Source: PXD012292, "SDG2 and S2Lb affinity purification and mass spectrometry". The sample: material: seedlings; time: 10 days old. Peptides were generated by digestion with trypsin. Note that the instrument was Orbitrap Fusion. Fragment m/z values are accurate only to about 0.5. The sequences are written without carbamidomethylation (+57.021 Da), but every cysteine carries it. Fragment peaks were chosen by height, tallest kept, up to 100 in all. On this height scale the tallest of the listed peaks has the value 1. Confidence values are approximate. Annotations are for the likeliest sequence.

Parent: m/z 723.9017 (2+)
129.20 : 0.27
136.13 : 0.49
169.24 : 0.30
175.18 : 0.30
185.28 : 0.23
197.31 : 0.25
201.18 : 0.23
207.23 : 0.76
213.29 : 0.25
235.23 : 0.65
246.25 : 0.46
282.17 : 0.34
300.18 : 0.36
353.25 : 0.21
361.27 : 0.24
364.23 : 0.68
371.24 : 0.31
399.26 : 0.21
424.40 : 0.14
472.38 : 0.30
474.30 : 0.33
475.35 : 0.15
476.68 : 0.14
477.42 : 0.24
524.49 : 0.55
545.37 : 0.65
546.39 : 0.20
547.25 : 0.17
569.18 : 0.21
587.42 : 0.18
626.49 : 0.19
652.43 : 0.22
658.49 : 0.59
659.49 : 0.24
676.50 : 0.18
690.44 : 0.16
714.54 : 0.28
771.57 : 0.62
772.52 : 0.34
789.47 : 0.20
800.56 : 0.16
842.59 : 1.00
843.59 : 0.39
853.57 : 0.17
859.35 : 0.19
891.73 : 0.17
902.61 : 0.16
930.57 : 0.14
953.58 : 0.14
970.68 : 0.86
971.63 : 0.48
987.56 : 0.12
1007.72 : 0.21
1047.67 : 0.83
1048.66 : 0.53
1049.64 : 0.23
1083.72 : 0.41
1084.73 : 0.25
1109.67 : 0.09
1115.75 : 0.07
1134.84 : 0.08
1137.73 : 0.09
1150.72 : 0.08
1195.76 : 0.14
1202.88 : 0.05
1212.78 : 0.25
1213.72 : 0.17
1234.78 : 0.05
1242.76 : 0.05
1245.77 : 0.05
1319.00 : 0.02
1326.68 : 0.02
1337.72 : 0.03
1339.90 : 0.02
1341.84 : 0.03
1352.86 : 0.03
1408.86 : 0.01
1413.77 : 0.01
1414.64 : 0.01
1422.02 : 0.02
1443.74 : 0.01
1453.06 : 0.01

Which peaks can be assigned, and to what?
imm(Y) at 136.13, y1 at 175.18, a2 at 207.23, b2 at 235.23, y2 at 246.25, y3 at 361.27, b3 at 364.23, y4 at 474.30, y4 M+1 at 475.35, b4 at 477.42, y5 at 545.37, y5 M+1 at 546.39, b5-H2O at 587.42, y6 at 658.49, y6 M+1 at 659.49, b6 at 676.50, y7 at 771.57, y7 M+1 at 772.52, b7 at 789.47, y8 at 842.59, y8 M+1 at 843.59, b8 at 902.61, y9-NH3 at 953.58, y9 at 970.68, y9 M+1 at 971.63, y10 at 1083.72, y10 M+1 at 1084.73, y11-NH3 at 1195.76, y11 at 1212.78, y11 M+1 at 1213.72

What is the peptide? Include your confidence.
AYELQALLALDAR, 0.99

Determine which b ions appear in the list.
b2, b3, b4, b6, b7 and b8.

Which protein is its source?
AP-4 complex subunit epsilon (At1g31730, Q8L7A9), residues 586 to 598 (other genes whose proteins hold it: 2).